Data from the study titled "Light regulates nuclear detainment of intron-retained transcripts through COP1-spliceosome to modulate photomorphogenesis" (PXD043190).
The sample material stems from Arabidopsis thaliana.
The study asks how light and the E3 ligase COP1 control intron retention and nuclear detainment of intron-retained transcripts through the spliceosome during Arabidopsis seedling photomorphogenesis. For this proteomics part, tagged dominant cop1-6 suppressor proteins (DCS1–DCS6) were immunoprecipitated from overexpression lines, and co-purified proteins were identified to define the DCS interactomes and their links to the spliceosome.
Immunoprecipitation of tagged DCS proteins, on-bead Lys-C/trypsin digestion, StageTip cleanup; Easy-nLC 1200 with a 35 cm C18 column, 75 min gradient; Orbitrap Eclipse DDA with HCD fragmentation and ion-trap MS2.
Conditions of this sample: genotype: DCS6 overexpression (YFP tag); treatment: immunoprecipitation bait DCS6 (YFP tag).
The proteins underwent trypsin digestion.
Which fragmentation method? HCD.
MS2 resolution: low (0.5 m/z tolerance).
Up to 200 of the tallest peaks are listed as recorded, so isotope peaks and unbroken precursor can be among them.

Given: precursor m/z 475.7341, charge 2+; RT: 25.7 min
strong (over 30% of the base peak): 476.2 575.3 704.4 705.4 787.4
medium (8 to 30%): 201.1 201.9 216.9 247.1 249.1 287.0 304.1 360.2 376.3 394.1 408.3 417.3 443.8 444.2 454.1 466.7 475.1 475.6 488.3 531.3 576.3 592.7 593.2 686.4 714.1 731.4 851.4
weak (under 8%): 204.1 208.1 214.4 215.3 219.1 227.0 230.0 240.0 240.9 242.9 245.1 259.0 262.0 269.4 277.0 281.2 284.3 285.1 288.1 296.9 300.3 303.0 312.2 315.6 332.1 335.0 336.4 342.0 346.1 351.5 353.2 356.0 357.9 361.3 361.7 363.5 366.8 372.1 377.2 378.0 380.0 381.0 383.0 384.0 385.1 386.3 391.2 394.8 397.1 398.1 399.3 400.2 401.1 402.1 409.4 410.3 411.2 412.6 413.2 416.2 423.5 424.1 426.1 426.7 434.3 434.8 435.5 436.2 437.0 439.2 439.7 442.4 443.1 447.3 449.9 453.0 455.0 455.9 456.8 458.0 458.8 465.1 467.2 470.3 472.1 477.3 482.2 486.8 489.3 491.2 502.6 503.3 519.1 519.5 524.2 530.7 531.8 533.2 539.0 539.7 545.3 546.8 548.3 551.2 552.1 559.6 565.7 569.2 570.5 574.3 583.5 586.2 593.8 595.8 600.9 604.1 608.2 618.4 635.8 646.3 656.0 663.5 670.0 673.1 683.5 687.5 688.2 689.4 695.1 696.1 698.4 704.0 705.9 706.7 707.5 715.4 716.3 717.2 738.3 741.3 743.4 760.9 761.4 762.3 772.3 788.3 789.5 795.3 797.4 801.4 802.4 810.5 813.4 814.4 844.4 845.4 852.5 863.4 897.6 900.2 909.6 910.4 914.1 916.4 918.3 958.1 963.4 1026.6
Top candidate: VM(+15.99)ESALER
Probability correct: 99%
Also possible: none
Chemical formula: C38H67N11O15S
Theoretical neutral mass: 949.4539 Da
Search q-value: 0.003
Order taken from the database: E7-R8
Fragment assignments: 704.4: y6 | 575.3: y5 | 705.4: y6 M+1 | 686.4: y6-H2O | 247.1: b2 | 488.3: y4 | 417.3: y3 | 851.4: y7 | 376.3: b3 | 466.7: p-H2O^2+ | 304.1: y2 | 576.3: y5 M+1 | 219.1: a2 | 852.5: y7 M+1 | 489.3: y4 M+1 | 687.5: y6-H2O M+1 | 377.2: b3 M+1